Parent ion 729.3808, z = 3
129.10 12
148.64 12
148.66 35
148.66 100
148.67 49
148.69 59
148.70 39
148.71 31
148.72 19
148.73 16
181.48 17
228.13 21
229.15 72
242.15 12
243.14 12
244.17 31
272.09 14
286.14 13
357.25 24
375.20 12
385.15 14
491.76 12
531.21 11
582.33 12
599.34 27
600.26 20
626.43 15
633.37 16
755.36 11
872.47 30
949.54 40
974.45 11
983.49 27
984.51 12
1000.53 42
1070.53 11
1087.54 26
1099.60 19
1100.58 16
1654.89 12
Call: GDLENAFLNLVQC[+57.0215]IQNKPL (0.99)
Mods: carbamidomethylation on C13
Molecular formula: C96H156N26O30S
Calculated monoisotopic mass: 2185.1201 Da
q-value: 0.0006
Neutral mass: 2185.121 Da
Residues the ladder does not order: G1-L3, E4-A6, F7-N9, C13-I14, Q15-N16, P18-L19
Ion assignments:
* 229.15 = y2
* 1000.53 = y8
* 872.47 = y7
* 983.49 = y8-NH3
* 599.34 = y5
* 1087.54 = b10
* 357.25 = y3
* 600.26 = b6
* 1099.60 = y9
* 286.14 = b3
* 582.33 = y5-NH3
* 375.20 = int FLN
* 974.45 = b9
* 1070.53 = b10-NH3

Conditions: The sample was taken from Homo sapiens. Sample details: strain: HEK293T; material: cells; genotype: overexpression of FLAG-tagged LARS; extract: anti-FLAG affinity purification, in-gel digest of LARS band. Proteins were digested with trypsin. The peptides were measured on Orbitrap Eclipse.